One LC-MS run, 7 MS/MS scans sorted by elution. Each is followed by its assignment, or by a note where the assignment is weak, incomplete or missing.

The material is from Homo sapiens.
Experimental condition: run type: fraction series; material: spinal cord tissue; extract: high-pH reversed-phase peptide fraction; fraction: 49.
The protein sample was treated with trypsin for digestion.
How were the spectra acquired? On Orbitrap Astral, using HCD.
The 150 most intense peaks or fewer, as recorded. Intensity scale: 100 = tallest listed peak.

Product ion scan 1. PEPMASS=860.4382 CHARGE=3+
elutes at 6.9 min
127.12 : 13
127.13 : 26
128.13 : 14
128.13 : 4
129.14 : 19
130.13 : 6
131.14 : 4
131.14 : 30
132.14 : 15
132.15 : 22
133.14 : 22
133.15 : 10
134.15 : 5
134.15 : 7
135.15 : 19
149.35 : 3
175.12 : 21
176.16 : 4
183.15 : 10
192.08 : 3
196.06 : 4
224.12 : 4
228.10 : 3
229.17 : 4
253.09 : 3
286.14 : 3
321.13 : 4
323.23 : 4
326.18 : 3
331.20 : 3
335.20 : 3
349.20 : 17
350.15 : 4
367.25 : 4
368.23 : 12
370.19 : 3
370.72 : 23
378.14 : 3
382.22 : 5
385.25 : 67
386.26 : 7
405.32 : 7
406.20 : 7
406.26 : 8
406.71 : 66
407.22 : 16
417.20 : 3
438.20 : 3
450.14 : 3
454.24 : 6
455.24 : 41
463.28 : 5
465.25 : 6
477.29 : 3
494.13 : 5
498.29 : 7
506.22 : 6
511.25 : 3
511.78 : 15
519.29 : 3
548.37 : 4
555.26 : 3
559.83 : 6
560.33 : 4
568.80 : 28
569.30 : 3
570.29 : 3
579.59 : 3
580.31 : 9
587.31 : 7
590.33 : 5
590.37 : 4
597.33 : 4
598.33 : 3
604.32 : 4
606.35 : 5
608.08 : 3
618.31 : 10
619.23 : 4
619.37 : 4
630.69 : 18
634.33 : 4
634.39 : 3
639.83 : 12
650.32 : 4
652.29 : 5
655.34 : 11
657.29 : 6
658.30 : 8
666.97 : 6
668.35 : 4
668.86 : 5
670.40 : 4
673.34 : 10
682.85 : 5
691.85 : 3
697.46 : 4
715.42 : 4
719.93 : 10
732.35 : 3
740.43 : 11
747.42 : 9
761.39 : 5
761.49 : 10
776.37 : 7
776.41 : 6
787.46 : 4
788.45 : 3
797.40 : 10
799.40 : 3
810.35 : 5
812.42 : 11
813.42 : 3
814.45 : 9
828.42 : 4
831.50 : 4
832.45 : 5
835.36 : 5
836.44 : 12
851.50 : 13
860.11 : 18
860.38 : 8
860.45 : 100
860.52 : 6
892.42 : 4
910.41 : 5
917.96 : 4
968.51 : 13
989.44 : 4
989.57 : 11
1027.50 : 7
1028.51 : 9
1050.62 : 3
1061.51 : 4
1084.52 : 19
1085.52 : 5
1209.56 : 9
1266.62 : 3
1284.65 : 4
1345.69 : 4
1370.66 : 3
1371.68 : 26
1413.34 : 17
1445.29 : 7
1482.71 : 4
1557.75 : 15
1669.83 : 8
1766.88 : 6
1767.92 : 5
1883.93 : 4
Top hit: [TMTpro]-TGPHDPLGGASSLGEATEPDPLR picked at isotope +1
P(correct): 99%
Explained intensity: 48%
Bonds covered: 14 of 22
Ion assignments:
- y1 +R, 175.12
- y3 +PL, 385.25
- y5 +PD, 597.33
- y9, 1027.50
- y10 +G, 1084.52
- y12 +SL, 1284.65
- y13 +S, 1371.68
- y17, 1669.83
- y18 +P, 1766.88
- b1 +[TMTpro]-T, 406.26
- b2 +G, 463.28
- b4++ +PH, 349.20
- b5 +D, 812.42
- b5++, 406.71
- b6++ +P, 455.24
- b7++ +L, 511.78
- b9++ +GG, 568.80
- b10++ +A, 604.32
- b14++, 776.41
- y3-H2O, 367.25
- y3-NH3, 368.23
- y5-NH3, 580.31
- y12-H2O, 1266.62
- y15-NH3, 1482.71
- b17-H2O++, 917.96
- int HD, 253.09
- int PHD, 350.15
- reporter, 127.12
- reporter, 127.13
- reporter, 128.13
- reporter, 128.13
- reporter, 129.14
- reporter, 130.13
- reporter, 131.14
- reporter, 131.14
- reporter, 132.14
- reporter, 132.15
- reporter, 133.14
- reporter, 133.15
- reporter, 134.15
- reporter, 134.15
- reporter, 135.15
- b5++ iso1, 407.22
- b9++ iso1, 569.30
- y5 iso1, 598.33
- b5 iso1, 813.42
- y9 iso1, 1028.51
- y10 iso1, 1085.52

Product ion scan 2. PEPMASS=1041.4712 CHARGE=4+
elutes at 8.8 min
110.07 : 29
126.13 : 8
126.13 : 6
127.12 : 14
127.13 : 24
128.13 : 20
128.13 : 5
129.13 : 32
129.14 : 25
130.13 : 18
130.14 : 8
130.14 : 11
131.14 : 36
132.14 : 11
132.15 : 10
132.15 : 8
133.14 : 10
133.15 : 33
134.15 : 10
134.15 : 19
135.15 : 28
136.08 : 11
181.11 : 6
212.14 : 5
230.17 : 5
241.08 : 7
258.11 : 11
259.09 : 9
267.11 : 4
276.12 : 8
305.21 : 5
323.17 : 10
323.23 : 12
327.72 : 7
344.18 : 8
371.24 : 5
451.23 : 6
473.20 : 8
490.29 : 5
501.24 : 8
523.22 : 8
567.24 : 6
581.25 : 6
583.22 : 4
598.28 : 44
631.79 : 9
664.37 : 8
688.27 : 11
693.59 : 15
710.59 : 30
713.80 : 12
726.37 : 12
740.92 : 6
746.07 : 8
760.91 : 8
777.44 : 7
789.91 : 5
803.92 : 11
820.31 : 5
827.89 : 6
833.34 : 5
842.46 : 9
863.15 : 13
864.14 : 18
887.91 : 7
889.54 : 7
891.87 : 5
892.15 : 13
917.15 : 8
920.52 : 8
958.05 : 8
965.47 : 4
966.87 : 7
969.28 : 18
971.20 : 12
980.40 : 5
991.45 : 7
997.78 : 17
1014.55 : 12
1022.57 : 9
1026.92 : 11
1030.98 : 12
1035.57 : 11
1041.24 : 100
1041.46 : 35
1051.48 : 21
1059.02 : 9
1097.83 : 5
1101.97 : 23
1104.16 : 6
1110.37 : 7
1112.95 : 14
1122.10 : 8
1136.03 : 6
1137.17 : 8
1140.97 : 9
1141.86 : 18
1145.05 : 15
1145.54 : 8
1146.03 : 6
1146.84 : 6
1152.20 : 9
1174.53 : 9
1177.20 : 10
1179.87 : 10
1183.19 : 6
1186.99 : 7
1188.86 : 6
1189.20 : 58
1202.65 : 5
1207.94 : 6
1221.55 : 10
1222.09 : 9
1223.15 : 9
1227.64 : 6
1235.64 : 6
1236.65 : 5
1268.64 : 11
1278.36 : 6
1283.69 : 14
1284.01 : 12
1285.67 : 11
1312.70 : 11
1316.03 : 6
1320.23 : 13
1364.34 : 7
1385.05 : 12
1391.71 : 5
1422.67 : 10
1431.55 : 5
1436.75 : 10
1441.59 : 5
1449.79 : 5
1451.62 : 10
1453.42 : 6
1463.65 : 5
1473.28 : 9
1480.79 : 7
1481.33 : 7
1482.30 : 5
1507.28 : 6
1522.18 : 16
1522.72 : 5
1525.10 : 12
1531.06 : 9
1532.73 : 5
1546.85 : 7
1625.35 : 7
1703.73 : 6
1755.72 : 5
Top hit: [TMTpro]-LMDILYASEEHEGHTEEPEAEEQAHEQQPPQQE
P(correct): 80%
Ion assignments:
- y2 +QE, 276.12
- y4 +PQ, 501.24
- y5 +P, 598.28
- b3 +[TMTpro]-LMD, 664.37
- b4 +I, 777.44
- b11++, 803.92
- b14++ +EGH, 965.47
- b17++ +TEE, 1145.05
- b22++, 1422.67
- b23+++ +Q, 991.45
- b24++ +A, 1522.18
- b28+++, 1189.20
- b29+++ +P, 1221.55
- y2-H2O, 258.11
- y2-NH3, 259.09
- y5-NH3, 581.25
- y10-NH3, 1174.53
- b6-H2O, 1035.57
- b17-H2O++, 1136.03
- int QPP, 323.17
- int QQPP, 451.23
- int HEQQ, 523.22
- H immonium, 110.07
- Y immonium, 136.08
- whole tag, 305.21
- reporter, 126.13
- reporter, 126.13
- reporter, 127.12
- reporter, 127.13
- reporter, 128.13
- reporter, 128.13
- reporter, 129.13
- reporter, 129.14
- reporter, 130.13
- reporter, 130.14
- reporter, 130.14
- reporter, 131.14
- reporter, 132.14
- reporter, 132.15
- reporter, 132.15
- reporter, 133.14
- reporter, 133.15
- reporter, 134.15
- reporter, 134.15
- reporter, 135.15

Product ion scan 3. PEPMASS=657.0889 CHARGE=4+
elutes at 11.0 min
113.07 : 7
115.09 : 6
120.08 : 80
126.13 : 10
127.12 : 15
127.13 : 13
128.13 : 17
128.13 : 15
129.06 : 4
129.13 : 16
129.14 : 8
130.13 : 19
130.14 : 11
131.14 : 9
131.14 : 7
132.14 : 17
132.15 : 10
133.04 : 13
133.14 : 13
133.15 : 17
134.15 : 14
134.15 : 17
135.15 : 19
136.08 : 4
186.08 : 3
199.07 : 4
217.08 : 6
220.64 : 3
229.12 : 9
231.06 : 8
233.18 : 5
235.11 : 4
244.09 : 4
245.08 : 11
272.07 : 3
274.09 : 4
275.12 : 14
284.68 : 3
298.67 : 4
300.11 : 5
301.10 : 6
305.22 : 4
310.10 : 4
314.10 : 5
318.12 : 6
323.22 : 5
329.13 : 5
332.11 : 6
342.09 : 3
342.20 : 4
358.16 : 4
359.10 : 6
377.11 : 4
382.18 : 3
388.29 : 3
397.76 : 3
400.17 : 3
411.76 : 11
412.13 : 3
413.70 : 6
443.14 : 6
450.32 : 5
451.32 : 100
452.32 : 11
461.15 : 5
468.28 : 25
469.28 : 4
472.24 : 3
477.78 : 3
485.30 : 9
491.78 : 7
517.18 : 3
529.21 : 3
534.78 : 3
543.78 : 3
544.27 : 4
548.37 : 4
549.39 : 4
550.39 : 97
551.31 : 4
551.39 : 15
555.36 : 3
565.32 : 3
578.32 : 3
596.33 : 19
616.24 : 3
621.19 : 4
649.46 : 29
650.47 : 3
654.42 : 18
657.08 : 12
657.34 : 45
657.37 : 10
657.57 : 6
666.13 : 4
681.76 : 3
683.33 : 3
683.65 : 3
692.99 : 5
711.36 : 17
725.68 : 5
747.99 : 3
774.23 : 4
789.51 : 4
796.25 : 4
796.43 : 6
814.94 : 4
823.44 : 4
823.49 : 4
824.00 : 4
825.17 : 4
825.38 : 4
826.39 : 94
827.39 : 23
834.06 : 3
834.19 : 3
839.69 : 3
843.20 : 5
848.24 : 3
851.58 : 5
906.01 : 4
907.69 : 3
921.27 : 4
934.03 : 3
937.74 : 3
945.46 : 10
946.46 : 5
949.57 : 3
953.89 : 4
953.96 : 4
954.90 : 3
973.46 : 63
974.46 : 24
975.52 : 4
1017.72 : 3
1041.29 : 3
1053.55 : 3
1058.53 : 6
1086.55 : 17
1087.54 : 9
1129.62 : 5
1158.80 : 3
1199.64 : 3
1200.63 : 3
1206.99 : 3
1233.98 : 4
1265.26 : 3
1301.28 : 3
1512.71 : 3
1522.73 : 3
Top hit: [TMTpro]-YQDDFLLDESEC[Carbamidomethyl]RVVK[TMTpro] picked at isotope +1
P(correct): 90%
Explained intensity: 68%
Bonds covered: 9 of 15
Ion assignments:
- y1 +K[TMTpro], 451.32
- y2 +V, 550.39
- y3 +V, 649.46
- b1 +[TMTpro]-Y, 468.28
- b2 +Q, 596.33
- b3 +D, 711.36
- b4 +D, 826.39
- b5 +F, 973.46
- b6 +L, 1086.55
- b2-H2O, 578.32
- b10-H2O, 1512.71
- a5, 945.46
- int ES-H2O, 199.07
- int ES, 217.08
- int LD, 229.12
- int DD, 231.06
- int QD, 244.09
- int DE, 245.08
- int DES-H2O, 314.10
- int DES, 332.11
- int LLD, 342.20
- int LDE, 358.16
- int SEC[Carbamidomethyl]-H2O, 359.10
- int SEC[Carbamidomethyl], 377.11
- int DESE, 461.15
- F immonium, 120.08
- C(cam) immonium, 133.04
- Y immonium, 136.08
- whole tag, 305.22
- reporter, 126.13
- reporter, 127.12
- reporter, 127.13
- reporter, 128.13
- reporter, 128.13
- reporter, 129.13
- reporter, 129.14
- reporter, 130.13
- reporter, 130.14
- reporter, 131.14
- reporter, 131.14
- reporter, 132.14
- reporter, 132.15
- reporter, 133.14
- reporter, 133.15
- reporter, 134.15
- reporter, 134.15
- reporter, 135.15
- y1 iso1, 452.32
- b1 iso1, 469.28
- y2 iso1, 551.39
- b4 iso1, 827.39
- a5 iso1, 946.46
- b5 iso1, 974.46
- b6 iso1, 1087.54

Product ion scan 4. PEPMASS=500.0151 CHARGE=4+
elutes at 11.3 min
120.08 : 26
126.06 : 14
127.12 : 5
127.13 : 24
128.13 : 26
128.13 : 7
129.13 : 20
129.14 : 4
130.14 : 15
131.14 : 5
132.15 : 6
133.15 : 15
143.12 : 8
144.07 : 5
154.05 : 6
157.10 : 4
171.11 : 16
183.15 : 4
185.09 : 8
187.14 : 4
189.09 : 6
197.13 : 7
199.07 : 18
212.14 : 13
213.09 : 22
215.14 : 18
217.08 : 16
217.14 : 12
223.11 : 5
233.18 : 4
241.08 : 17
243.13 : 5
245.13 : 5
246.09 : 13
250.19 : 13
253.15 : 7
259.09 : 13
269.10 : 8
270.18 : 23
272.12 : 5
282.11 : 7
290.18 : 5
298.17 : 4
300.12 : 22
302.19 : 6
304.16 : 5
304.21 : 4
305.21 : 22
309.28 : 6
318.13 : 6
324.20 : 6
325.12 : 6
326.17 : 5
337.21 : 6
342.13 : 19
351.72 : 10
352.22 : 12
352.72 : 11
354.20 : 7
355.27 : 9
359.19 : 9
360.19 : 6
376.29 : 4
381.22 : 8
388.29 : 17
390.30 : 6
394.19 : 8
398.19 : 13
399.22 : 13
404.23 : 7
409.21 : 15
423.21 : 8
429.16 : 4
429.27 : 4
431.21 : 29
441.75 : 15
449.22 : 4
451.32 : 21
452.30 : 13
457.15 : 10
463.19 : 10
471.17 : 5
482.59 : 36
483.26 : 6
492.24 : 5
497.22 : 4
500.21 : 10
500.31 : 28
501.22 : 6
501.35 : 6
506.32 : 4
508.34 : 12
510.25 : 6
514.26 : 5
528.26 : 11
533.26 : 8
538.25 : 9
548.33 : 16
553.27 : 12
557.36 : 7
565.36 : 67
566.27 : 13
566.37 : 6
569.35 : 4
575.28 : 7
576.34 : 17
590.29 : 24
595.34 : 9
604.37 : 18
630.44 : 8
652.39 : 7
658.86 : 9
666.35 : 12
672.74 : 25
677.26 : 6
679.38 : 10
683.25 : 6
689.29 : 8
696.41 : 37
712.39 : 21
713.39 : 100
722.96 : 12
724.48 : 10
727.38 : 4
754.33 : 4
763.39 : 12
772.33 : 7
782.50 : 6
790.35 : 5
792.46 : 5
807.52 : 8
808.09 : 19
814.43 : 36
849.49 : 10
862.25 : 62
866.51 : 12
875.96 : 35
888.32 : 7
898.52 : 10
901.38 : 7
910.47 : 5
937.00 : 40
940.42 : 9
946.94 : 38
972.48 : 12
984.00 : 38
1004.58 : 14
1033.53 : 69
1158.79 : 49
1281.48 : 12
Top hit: SETITEEELVGLMNK[TMTpro]
P(correct): 99%
Explained intensity: 24%
Bonds covered: 8 of 14
Ion assignments:
- y1 +K[TMTpro], 451.32
- y2 +N, 565.36
- y3 +M, 696.41
- y5 +GL, 866.51
- y8++ +ELV, 604.37
- b2 +SE, 217.08
- b3 +T, 318.13
- b4 +I, 431.21
- b7 +TEE, 790.35
- y2-NH3, 548.33
- y3-NH3, 679.38
- y4-NH3, 792.46
- y5-NH3, 849.49
- y8-H2O++, 595.34
- b2-H2O, 199.07
- b3-H2O, 300.12
- b5-H2O, 514.26
- b7-H2O, 772.33
- b8-H2O, 901.38
- a2, 189.09
- precursor+++, 666.35
- whole tag, 305.21
- reporter, 127.12
- reporter, 127.13
- reporter, 128.13
- reporter, 128.13
- reporter, 129.13
- reporter, 129.14
- reporter, 130.14
- reporter, 131.14
- reporter, 132.15
- reporter, 133.15
- y2 iso1, 566.37

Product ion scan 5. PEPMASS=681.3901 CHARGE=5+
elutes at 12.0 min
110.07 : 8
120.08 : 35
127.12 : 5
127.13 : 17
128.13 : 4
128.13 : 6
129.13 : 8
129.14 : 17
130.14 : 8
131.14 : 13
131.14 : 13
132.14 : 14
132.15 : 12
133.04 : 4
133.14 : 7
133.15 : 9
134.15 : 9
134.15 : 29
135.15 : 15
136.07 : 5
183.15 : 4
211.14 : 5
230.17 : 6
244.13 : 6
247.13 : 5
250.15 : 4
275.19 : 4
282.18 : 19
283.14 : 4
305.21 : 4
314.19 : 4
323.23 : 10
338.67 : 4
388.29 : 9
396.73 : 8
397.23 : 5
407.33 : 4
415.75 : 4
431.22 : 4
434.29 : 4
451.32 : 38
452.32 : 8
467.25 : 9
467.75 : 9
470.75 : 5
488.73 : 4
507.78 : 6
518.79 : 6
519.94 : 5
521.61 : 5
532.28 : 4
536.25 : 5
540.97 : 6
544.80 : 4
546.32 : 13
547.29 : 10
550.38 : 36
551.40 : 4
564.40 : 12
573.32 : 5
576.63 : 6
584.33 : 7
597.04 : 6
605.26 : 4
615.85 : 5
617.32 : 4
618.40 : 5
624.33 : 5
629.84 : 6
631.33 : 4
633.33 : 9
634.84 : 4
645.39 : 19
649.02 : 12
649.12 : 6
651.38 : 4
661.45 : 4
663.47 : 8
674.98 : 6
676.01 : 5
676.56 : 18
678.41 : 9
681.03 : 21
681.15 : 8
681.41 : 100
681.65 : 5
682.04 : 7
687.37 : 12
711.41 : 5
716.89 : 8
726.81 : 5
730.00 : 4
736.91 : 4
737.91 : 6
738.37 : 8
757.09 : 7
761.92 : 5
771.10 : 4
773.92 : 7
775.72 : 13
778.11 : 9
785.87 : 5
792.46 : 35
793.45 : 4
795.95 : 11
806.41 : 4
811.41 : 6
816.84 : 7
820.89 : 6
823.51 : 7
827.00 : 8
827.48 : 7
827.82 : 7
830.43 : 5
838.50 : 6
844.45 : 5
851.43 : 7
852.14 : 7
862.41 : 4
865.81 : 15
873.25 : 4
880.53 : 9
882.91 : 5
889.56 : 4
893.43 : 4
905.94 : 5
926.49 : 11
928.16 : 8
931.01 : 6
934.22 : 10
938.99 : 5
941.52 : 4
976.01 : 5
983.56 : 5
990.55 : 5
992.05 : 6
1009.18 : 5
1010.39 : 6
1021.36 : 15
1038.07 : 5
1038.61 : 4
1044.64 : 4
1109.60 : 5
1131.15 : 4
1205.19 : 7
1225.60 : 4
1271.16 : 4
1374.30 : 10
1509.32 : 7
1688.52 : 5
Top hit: [TMTpro]-GPSVFPLAPSSK[TMTpro]STSGGTAALGC[Carbamidomethyl]LVK[TMTpro] picked at isotope +1
P(correct): 90%
Explained intensity: 34%
Bonds covered: 9 of 25
Ion assignments:
- y1 +K[TMTpro], 451.32
- y2 +V, 550.38
- y3 +L, 663.47
- y4 +C[Carbamidomethyl], 823.51
- y5 +G, 880.53
- b3 +[TMTpro]-GPS, 546.32
- b4 +V, 645.39
- b5 +F, 792.46
- b20++, 1205.19
- y1-NH3, 434.29
- int PLA, 282.18
- F immonium, 120.08
- C(cam) immonium, 133.04
- whole tag, 305.21
- reporter, 127.12
- reporter, 127.13
- reporter, 128.13
- reporter, 128.13
- reporter, 129.13
- reporter, 129.14
- reporter, 130.14
- reporter, 131.14
- reporter, 131.14
- reporter, 132.14
- reporter, 132.15
- reporter, 133.14
- reporter, 133.15
- reporter, 134.15
- reporter, 134.15
- reporter, 135.15
- y1 iso1, 452.32

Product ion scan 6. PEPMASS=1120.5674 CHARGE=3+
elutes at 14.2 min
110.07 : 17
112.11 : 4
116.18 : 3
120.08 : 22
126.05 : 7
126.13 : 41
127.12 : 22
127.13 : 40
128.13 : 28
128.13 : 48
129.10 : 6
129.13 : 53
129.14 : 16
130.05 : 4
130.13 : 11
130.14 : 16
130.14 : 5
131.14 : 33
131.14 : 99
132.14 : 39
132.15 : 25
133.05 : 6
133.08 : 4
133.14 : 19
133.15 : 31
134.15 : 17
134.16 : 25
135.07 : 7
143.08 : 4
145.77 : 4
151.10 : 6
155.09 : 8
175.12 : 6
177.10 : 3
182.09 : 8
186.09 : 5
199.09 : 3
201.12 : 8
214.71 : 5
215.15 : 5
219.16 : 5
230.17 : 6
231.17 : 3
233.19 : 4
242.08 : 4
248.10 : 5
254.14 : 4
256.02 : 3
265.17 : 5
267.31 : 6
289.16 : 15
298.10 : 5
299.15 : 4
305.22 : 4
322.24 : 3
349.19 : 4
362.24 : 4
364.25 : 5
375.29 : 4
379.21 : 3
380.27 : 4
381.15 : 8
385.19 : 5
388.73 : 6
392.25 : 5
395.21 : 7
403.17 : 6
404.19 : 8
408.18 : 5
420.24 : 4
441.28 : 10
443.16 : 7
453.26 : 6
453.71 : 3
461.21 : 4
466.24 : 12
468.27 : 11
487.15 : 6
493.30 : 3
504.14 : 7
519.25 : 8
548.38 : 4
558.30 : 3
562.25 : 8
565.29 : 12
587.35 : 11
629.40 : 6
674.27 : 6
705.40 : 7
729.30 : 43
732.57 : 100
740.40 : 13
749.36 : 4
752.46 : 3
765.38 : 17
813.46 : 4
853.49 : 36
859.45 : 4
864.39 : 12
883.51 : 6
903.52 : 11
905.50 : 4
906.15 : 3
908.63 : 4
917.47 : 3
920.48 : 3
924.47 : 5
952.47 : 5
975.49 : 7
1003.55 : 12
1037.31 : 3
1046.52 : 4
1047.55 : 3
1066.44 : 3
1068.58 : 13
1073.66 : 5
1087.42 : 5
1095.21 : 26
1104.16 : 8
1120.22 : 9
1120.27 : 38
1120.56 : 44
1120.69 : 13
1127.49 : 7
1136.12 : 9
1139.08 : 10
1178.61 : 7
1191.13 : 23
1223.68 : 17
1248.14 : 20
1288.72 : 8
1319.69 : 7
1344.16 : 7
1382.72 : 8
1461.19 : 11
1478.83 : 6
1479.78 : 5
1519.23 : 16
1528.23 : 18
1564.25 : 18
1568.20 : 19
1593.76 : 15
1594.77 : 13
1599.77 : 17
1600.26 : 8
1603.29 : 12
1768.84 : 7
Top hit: [TMTpro]-DAEEDDSLANSSDLLK[TMTpro]ELLETGDNR picked at isotope +2
P(correct): 70%
Alternatives: [TMTpro]-DAEEDDSLAN[Deamidated]SSDLLK[TMTpro]ELLETGDNR picked at isotope +1 (confidence 5%)
The extra dalton could be deamidation or an isotope peak.
Ion assignments for the leading candidate:
- y1 +R, 175.12
- y2 +N, 289.16
- y3 +D, 404.19
- y4 +G, 461.21
- y5 +T, 562.25
- y8 +LLE, 917.47
- y9 +E, 1046.52
- y10 +K[TMTpro], 1478.83
- b1 +[TMTpro]-D, 420.24
- b4 +AEE, 749.36
- b5 +D, 864.39
- b7 +DS, 1066.44
- y6-NH3, 674.27
- y24-NH3++, 1461.19
- a1, 392.25
- whole tag, 305.22
- reporter, 126.13
- reporter, 127.12
- reporter, 127.13
- reporter, 128.13
- reporter, 128.13
- reporter, 129.13
- reporter, 129.14
- reporter, 130.13
- reporter, 130.14
- reporter, 130.14
- reporter, 131.14
- reporter, 131.14
- reporter, 132.14
- reporter, 132.15
- reporter, 133.14
- reporter, 133.15
- reporter, 134.15
- reporter, 134.16

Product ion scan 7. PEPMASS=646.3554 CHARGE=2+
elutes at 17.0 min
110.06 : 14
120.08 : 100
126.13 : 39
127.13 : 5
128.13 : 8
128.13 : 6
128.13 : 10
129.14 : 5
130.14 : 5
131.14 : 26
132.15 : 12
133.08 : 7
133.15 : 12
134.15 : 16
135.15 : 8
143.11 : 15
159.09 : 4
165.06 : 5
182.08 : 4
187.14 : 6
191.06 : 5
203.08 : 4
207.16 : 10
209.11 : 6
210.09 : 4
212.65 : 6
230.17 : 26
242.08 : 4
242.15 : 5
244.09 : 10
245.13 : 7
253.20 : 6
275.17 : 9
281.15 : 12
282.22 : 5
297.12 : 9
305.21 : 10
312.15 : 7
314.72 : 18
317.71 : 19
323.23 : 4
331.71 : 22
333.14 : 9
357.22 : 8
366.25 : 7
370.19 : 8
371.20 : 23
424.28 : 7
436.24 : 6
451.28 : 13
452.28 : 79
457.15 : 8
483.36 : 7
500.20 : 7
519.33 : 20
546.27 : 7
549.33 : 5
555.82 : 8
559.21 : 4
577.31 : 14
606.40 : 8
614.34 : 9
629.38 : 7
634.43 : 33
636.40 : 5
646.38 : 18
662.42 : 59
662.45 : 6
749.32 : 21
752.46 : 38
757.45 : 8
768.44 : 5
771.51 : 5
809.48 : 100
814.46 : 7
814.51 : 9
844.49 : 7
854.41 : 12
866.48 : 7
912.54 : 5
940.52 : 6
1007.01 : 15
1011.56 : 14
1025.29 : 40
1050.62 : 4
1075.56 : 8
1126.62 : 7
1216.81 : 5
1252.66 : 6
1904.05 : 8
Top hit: [TMTpro]-FPLFMAVY
P(correct): 99%
Explained intensity: 47%
Bonds covered: 7 of 7
Ion assignments:
- y1 +Y, 182.08
- y2 +V, 281.15
- b1 +[TMTpro]-F, 452.28
- b2 +P, 549.33
- b3 +L, 662.42
- b4 +F, 809.48
- b5 +M, 940.52
- b6 +A, 1011.56
- a1, 424.28
- a3, 634.43
- F immonium, 120.08
- whole tag, 305.21
- reporter, 126.13
- reporter, 127.13
- reporter, 128.13
- reporter, 128.13
- reporter, 128.13
- reporter, 129.14
- reporter, 130.14
- reporter, 131.14
- reporter, 132.15
- reporter, 133.15
- reporter, 134.15
- reporter, 135.15